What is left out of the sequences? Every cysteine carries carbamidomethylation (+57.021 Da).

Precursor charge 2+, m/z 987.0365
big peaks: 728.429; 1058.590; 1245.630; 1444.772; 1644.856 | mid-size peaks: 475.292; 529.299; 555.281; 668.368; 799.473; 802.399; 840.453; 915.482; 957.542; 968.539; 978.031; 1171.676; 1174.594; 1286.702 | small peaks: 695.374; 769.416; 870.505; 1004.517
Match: SKLAEGTDITSAAPGVSLQK
P(correct): 99%
PTMs: none
Molecular formula: C84H145N23O31
Monoisotopic mass: 1972.0477 Da
Share of listed intensity explained: 87%
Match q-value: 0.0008
Cleavage: one end was not made by the enzyme
Order not shown by the fragments: S1-L3, A4-E5, G6-T7, P14-V16, S17-K20
Fragment annotation: 475.292 [y4+]; 728.429 [y7+]; 799.473 [y8+]; 870.505 [y9+]; 957.542 [y10+]; 1058.590 [y11+]; 1171.676 [y12+]; 1286.702 [y13+]; 1444.772 [y15+]; 1644.856 [y17+]; 529.299 [b5+]; 802.399 [b8+]; 915.482 [b9+]; 1174.594 [b12+]; 1245.630 [b13+]; 978.031 [precursor-H2O++]

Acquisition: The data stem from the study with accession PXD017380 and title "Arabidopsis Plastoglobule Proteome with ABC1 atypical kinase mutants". The material is from Arabidopsis thaliana. The protein sample was treated with trypsin for digestion. Spectrometer: Q Exactive.